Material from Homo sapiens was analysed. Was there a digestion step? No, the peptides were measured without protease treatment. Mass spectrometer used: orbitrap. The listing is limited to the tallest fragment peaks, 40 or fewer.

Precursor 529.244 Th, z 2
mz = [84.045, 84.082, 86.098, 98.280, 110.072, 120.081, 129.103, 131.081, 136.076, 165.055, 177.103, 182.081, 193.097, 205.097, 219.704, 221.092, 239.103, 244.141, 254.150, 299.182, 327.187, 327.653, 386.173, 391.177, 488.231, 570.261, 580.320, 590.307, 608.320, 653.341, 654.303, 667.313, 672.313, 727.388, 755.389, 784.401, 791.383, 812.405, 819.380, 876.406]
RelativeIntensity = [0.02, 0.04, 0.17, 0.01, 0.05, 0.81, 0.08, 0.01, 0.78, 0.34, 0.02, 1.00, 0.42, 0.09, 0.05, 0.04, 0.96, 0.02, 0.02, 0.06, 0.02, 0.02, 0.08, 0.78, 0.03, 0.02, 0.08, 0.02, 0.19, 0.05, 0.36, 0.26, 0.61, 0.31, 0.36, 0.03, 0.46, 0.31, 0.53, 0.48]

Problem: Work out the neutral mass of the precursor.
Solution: The expression (m/z − 1.00728) × 2 evaluates to 1056.473 Da.

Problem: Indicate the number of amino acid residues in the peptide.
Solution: Length: 9 residues.

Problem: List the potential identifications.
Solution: RSM(+15.99)PPSFGY
Chance of being right: 99%

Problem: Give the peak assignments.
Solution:
  120.081 immonium F
  136.076 immonium Y
  177.103 int FG-CO
  182.081 y(1)+
  205.097 int FG
  221.092 y(2)-H2O+
  239.103 y(2)+
  244.141 b(2)+
  327.653 b(6)-H2O++
  386.173 y(3)+
  391.177 b(3)+
  488.231 b(4)+
  570.261 y(5)+
  608.320 b(6)-CH4SO+
  654.303 b(6)-H2O+
  667.313 y(6)+
  672.313 b(6)+
  755.389 b(7)-CH4SO+
  812.405 b(8)-CH4SO+
  819.380 b(7)+
  876.406 b(8)+

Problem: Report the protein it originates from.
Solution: Integrin alpha-V (ITGAV, P06756), residues 428 to 436.

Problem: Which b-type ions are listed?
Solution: b2, b3, b4, b6, b7 and b8.

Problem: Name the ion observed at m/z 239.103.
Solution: For m/z 239.103, the assignment is y(2)+: the last 2 residues (GY), charge 1+.

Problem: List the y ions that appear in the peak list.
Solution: y1, y2, y3, y5 and y6.